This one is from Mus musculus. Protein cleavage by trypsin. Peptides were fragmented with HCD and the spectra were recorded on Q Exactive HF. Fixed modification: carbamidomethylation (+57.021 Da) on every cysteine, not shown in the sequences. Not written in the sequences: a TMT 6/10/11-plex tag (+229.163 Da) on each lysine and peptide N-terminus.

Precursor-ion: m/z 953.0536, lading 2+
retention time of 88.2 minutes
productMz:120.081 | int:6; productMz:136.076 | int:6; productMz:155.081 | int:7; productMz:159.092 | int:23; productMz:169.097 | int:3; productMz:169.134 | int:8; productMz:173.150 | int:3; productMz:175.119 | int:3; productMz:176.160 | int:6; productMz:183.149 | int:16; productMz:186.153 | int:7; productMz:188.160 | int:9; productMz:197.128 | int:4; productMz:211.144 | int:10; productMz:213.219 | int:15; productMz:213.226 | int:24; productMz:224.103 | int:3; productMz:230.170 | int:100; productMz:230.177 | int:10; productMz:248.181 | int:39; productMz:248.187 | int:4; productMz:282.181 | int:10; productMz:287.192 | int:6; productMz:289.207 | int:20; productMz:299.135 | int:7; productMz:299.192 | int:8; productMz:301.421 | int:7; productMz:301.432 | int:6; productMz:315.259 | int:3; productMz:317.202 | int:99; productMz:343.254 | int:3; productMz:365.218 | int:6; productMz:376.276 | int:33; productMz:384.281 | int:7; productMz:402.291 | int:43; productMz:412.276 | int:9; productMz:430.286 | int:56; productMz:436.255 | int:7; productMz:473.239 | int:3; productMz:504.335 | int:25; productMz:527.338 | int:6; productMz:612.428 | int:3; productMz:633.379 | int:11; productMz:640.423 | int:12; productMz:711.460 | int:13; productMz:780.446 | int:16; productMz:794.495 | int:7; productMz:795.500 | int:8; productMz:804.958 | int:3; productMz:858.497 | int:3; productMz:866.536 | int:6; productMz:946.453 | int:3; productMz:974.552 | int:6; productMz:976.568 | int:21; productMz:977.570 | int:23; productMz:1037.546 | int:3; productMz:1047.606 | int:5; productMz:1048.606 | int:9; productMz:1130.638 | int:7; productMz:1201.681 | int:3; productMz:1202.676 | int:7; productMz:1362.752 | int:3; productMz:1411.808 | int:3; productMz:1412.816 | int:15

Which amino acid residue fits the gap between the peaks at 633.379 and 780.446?
Delta = 147.067; match: phenylalanine (F) (residue mass 147.068).

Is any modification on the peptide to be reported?
Yes. Mods: oxidation on M6.

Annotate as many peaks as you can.
imm. F = 120.081, internal-AP = 169.097, internal-PV-28 = 169.134, internal-IP-28 = 183.149, internal-PV = 197.128, internal-IP = 211.144, cleaved tag = 230.170, internal-PLA = 282.181, a1 = 289.207, b1 = 317.202, y1 = 376.276, a2 = 402.291, b2-18 = 412.276, b2 = 430.286, internal-PVFE = 473.239, y2 = 504.335, b3 = 527.338, a4 = 612.428, y3 = 633.379, b4 = 640.423, b5 = 711.460, y4 = 780.446, b6-64 = 794.495, b6-64 iso1 = 795.500, b6 = 858.497, y6 = 976.568, y6 iso1 = 977.570, y7 = 1047.606, y8-64 = 1130.638, y9-64 = 1201.681, y11-64 = 1411.808

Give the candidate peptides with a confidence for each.
1. SIPLAM[Oxidation]APVFEQK (99%)